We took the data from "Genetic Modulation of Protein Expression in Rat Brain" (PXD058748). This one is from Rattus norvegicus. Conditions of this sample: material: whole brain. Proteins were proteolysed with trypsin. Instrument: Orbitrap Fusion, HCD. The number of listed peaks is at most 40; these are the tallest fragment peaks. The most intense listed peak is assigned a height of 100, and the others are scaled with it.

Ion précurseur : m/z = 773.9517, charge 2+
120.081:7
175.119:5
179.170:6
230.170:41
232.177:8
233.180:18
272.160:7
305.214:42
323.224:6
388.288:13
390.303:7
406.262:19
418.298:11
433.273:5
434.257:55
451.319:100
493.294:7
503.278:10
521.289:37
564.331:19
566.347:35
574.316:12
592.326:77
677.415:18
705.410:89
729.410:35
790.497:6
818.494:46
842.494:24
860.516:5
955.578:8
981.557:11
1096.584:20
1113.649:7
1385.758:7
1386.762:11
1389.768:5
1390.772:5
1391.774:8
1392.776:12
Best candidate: [+304.2071]-ESALLYDK[+304.2071] (confidence 0.99)
Modifications: a TMTpro tag on the N-terminus and a TMTpro tag on K8; Calculated mass: 1545.8900 Da; Precursor mass error: -0.7 ppm; Intensity explained: 79%; Bond coverage: 7 of 7; Species: Rattus norvegicus; Neutral mass: 1545.889 Da; Residues the ladder does not order: none
Ions assigned: {"internal SAL": 272.160, "whole tag": 305.214, "a1": 406.262, "b1": 434.257, "y1": 451.319, "a2": 493.294, "b2-H2O": 503.278, "b2": 521.289, "a3": 564.331, "y2": 566.347, "b3-H2O": 574.316, "b3": 592.326, "a4": 677.415, "b4": 705.410, "y3": 729.410, "a5": 790.497, "b5": 818.494, "y4": 842.494, "y5": 955.578, "b6": 981.557, "b7": 1096.584, "y7": 1113.649}